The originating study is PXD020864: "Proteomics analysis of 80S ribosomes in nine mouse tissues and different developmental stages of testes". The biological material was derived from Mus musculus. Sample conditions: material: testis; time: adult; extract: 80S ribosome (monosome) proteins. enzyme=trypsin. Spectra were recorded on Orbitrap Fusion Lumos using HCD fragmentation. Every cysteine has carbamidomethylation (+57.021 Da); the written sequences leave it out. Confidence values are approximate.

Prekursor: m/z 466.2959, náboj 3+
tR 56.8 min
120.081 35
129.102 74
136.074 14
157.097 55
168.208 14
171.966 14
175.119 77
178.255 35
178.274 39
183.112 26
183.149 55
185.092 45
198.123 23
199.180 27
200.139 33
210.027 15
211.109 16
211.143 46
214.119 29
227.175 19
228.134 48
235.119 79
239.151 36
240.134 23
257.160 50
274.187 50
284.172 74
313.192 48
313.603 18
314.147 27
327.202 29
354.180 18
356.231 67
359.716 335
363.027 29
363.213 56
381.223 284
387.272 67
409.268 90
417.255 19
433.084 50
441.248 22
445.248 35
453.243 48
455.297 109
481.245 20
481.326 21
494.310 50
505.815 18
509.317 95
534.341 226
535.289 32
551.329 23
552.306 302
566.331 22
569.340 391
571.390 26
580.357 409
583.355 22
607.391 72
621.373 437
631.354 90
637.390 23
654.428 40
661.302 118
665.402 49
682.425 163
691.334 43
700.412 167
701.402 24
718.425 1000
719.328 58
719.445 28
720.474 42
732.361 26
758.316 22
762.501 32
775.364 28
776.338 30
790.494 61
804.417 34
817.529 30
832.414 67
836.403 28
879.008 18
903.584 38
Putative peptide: [+43.0058]-IRPVAPLLIPHK
Confidence: medium, 75%
Other candidates: other - very low, 25%
Neutral mass: 1395.866 Da
Ions assigned: 284.172: y2, 381.223: y3, 494.310: y4, 607.391: y5, 720.474: y6, 817.529: y7, 409.268: y7++, 157.097: b1, 313.192: b2, 509.317: b4, 580.357: b5, 790.494: b7, 903.584: b8, 363.213: y3-H2O, 534.341: y10-NH3++, 129.102: a1, 481.326: a4, 762.501: a7